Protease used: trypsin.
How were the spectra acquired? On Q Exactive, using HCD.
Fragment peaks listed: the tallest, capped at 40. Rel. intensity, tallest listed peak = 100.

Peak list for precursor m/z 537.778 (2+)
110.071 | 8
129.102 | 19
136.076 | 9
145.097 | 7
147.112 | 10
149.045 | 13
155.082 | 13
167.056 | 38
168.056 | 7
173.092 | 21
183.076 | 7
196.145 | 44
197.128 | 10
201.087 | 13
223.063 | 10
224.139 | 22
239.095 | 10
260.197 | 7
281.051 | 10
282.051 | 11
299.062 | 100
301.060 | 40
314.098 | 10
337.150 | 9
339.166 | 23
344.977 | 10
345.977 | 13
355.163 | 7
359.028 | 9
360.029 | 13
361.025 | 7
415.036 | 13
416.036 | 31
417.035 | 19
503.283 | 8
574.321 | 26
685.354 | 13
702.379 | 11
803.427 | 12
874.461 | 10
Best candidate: EAATQADQLK
Match probability: 99%
PTMs: none
Molecular formula: C44H75N13O18
Calculated monoisotopic mass: 1073.5353 Da
Intensity explained: 24%
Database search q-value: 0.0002
Measured neutral mass: 1073.541 Da
Order taken from the database: E1-A2, D7-Q8
Ion assignments: [(574.321, "y5"), (173.092, "a2"), (129.102, "y1-H2O"), (201.087, "b2"), (685.354, "y6-NH3"), (803.427, "y7"), (702.379, "y6"), (147.112, "y1"), (874.461, "y8"), (503.283, "y4"), (183.076, "b2-H2O"), (355.163, "b4-H2O"), (260.197, "y2")]